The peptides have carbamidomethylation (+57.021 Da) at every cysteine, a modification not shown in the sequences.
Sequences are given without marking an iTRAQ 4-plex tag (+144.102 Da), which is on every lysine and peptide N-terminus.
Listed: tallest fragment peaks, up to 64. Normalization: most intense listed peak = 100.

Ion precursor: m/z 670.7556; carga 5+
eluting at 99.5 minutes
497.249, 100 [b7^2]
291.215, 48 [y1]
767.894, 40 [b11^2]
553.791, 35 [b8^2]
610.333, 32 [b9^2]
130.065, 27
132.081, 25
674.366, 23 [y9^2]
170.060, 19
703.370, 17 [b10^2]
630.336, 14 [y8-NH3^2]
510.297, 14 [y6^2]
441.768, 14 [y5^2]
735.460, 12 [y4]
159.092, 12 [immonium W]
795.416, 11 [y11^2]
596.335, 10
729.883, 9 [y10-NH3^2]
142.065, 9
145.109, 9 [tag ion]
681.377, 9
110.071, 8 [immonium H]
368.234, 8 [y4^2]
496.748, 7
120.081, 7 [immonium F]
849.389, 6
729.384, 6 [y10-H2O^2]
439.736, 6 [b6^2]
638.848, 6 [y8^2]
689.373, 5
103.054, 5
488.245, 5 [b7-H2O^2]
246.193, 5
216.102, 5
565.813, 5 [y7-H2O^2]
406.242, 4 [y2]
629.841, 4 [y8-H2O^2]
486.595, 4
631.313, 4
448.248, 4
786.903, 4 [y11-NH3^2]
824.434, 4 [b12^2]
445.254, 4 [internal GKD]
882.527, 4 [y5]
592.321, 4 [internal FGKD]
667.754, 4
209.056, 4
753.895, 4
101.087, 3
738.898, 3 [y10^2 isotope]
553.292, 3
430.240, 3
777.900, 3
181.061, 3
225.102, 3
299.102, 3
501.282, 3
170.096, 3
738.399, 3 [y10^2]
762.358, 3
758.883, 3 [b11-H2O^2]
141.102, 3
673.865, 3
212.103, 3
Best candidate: SMGGKEDLIWELLNQAQEHFGKDK, 99%
PTMs: only the fixed ones
Formula: C138[13C]12H237N37[15N]4O43S
Theoretical neutral mass: 3348.7624 Da
Mass error: -6.2 ppm
Matched intensity: 71%
Bonds covered: 16 of 23
Protein: Serotransferrin (TF, P02787)
Neutral mass: 3348.742 Da
Order not shown by the fragments: S1-E6, Q17-E18, G21-K22

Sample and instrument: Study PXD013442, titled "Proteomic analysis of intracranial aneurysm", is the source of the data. The specimen is from Homo sapiens. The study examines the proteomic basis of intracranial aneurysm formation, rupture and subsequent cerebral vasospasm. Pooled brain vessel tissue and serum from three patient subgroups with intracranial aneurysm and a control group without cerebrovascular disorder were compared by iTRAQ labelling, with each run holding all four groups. Conditions of this sample: material: brain vessel tissue; groups in itraq mix: control and three intracranial aneurysm subgroups (pooled). Proteins were cut into peptides with trypsin. Note that the data were acquired on LTQ Orbitrap with HCD fragmentation.